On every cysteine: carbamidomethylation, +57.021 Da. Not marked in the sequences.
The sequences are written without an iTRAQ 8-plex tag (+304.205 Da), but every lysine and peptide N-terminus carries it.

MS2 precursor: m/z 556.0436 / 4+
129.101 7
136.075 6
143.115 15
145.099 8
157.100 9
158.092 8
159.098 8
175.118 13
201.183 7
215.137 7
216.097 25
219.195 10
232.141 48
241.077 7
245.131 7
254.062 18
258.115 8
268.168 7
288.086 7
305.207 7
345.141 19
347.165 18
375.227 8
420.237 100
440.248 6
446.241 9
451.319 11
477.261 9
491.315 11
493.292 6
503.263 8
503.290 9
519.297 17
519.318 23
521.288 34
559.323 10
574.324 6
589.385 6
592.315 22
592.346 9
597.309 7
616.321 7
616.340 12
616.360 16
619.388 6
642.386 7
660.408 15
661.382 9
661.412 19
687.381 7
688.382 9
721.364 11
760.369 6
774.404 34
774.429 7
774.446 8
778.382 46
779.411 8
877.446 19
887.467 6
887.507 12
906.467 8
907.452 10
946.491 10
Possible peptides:
1. DTAEGVSQELISAGLVDGR [0.99]
Formula: C86[13C]7H157N26[15N]O35 | Error: -3.9 ppm | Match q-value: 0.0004 | Source protein: Serine/threonine-protein kinase OSR1 (OXSR1, A0ABI7WPD7) | Position in protein: 459-477 | Organism: Felis catus | Order not fixed by the main ion series: S7-L10
Assignments: 158.092 = y1-NH3 | 175.118 = y1 | 216.097 = int SQ | 232.141 = y2 | 345.141 = int SQE | 347.165 = y3 | 420.237 = b1 | 446.241 = y4 | 493.292 = a2 | 521.288 = b2 | 559.323 = y5 | 574.324 = b3-H2O | 592.315 = b3 | 616.340 = y6 | 687.381 = y7 | 721.364 = b4 | 760.369 = b5-H2O | 774.404 = y8 | 778.382 = b5 | 877.446 = b6 | 887.507 = y9 | 946.491 = b7-H2O

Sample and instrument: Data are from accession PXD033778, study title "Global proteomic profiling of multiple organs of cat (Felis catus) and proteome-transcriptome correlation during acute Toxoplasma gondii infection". The material is from Felis catus. Cats were orally infected with Toxoplasma gondii PRU cysts or given PBS, and six organs were harvested on day 7 post-infection. iTRAQ 8-plex proteomics compared infected and control cats in each organ. Sample conditions: time: 7 days post-infection. Digested with trypsin. Measurements were performed with TripleTOF 5600 as the instrument.